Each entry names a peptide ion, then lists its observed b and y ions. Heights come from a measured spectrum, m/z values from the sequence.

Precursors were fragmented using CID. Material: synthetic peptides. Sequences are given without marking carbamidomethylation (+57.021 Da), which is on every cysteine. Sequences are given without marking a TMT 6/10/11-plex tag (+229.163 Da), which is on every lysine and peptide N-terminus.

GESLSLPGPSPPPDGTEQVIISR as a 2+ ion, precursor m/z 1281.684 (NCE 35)
416.234:5(b2)  488.319:2(y4)  503.266:9(b3)  587.388:2(y5)  616.350:13(b4)  703.382:36(b5)
704.875:6(y13++)  715.446:5(y6)  816.466:51(b6)  844.489:2(y7)  873.955:6(y17++)  913.519:3(b7)
930.497:1(y18++)  945.536:1(y8)  970.541:9(b8)  1002.558:75(y9)  1117.585:2(y10)  1154.625:23(b10)
1214.638:5(y11)  1251.678:2(b11)  1311.690:7(y12)  1348.731:1(b12)  1408.743:40(y13)  1495.775:2(y14)
1560.811:32(b14)  1592.828:10(y15)  1649.849:7(y16)  1746.902:100(y17)  1847.922:2(b17)  1859.986:5(y18)
1947.018:5(y19)

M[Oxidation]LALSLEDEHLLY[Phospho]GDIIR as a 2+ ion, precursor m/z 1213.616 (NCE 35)
377.206:7(b1)  401.287:22(y3)  490.290:8(b2)  516.314:4(y4)  561.327:16(b3)  573.336:17(y5)
654.821:1(y10++)  674.411:23(b4)  692.853:2(b10++)  712.334:1(y11++)  749.395:2(b11++)  761.443:12(b5)
805.937:3(b12++)  816.365:25(y6)  874.527:9(b6)  876.914:3(y14++)  927.452:4(b13++)  929.449:33(y7)
933.456:4(y15++)  955.962:3(b14++)  968.974:5(y16++)  1003.570:22(b7)  1013.476:6(b15++)  1025.516:12(y17++)
1042.533:31(y8)  1070.018:7(b16++)  1118.596:100(b8)  1126.560:11(b17++)  1179.592:46(y9)  1247.639:19(b9)
1308.635:53(y10)  1384.698:23(b10)  1423.662:33(y11)  1497.782:20(b11)  1552.704:13(y12)  1610.866:17(b12)
1665.788:12(y13)  1752.820:33(y14)  1853.896:8(b13)  1865.904:13(y15)  1910.917:2(b14)  1936.942:12(y16)

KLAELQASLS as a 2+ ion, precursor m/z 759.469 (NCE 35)
507.342:5(b5++)  571.371:46(b6++)  587.428:3(b1)  606.889:40(b7++)  650.405:100(b8++)  700.512:2(b2)
706.948:32(b9++)  771.549:2(b3)  900.592:6(b4)  1013.676:6(b5)  1141.734:5(b6)  1212.772:2(b7)
1299.804:1(b8)

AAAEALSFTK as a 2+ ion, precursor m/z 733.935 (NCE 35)
301.207:26(b1)  372.244:32(b2)  376.276:25(y1)  443.282:29(b3)  477.323:35(y2)  572.324:68(b4)
624.392:35(y3)  643.361:73(b5)  711.424:100(y4)  756.445:60(b6)  824.508:49(y5)  843.477:29(b7)
895.545:76(y6)  990.546:8(b8)  1024.588:33(y7)  1091.593:19(b9)  1095.625:35(y8)  1166.662:46(y9)

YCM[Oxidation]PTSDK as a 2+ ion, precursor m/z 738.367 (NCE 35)
376.276:100(y1)  393.234:18(b1)  462.239:2(y6++)  491.303:6(y2)  553.264:22(b2)  578.335:8(y3)
679.382:5(y4)  700.300:19(b3)  776.435:43(y5)  898.400:2(b5)  923.471:6(y6)  985.432:3(b6)
1083.501:11(y7)  1100.459:59(b7)

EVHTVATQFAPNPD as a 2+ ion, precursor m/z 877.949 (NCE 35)
345.140:3(y3)  359.213:2(b1)  442.193:27(y4)  458.281:2(b2)  484.274:2(b7++)  513.230:12(y5)
548.303:13(b8++)  595.340:5(b3)  621.838:34(b9++)  649.312:2(y12++)  657.356:67(b10++)  660.299:5(y6)
696.388:5(b4)  698.846:3(y13++)  705.883:7(b11++)  762.904:76(b12++)  788.357:8(y7)  795.456:16(b5)
811.430:23(b13++)  866.493:9(b6)  889.405:1(y8)  960.442:3(y9)  967.541:8(b7)  1095.600:13(b8)
1160.558:2(y11)  1242.668:24(b9)  1297.617:1(y12)  1313.705:100(b10)  1396.686:1(y13)  1524.801:4(b12)

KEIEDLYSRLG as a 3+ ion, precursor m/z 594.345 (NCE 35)
294.218:3(b1++)  345.224:14(y3)  358.739:30(b2++)  415.281:7(b3++)  432.257:3(y4)  479.802:18(b4++)
537.316:100(b5++)  675.389:14(b7++)  708.404:44(y6)  716.471:1(b2)  718.906:8(b8++)  823.431:8(y7)
952.473:7(y8)  1065.557:5(y9)  1194.600:2(y10)